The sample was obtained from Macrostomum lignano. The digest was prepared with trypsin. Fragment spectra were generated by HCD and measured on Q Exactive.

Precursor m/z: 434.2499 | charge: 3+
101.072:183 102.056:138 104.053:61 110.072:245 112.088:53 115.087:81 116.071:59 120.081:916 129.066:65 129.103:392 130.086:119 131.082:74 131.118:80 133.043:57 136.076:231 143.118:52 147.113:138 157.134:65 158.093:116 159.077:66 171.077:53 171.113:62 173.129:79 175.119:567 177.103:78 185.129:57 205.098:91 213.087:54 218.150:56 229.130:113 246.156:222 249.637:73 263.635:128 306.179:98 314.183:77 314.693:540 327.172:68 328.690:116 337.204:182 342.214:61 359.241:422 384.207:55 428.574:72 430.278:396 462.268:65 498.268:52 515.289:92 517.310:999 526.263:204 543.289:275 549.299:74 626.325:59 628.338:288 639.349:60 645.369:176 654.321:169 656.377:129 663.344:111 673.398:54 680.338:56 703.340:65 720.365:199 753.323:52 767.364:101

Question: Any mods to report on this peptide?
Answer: No modifications to list.

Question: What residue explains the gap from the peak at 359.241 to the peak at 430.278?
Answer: The match is alanine (A): gap 71.037, residue mass 71.037.

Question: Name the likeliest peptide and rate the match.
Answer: KREELQSALAR
Reliability: very high

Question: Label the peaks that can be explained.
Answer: 101.072 immonium Q, 102.056 immonium E, 112.088 immonium R-NH3, 131.082 int(SA-CO), 157.134 int(AL-CO), 158.093 y1-NH3, 159.077 int(SA), 175.119 y1, 185.129 int(AL), 229.130 y2-NH3, 246.156 y2, 263.635 b4-NH3^2+, 314.183 y6-H2O^2+, 328.690 b5^2+, 342.214 y3-NH3, 359.241 y3, 384.207 b6-NH3^2+, 428.574 precursor-NH3^3+, 430.278 y4, 517.310 y5, 526.263 b4-NH3, 543.289 b4, 628.338 y6-NH3, 639.349 b5-NH3, 645.369 y6, 656.377 b5

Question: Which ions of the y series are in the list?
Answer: y1, y2, y3, y4, y5 and y6.

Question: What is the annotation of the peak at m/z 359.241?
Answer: m/z 359.241 is identified as y3, representing the last 3 residues (LAR), charge 1+.

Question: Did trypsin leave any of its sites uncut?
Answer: No cut occurred after K1 and R2, so the count is 2.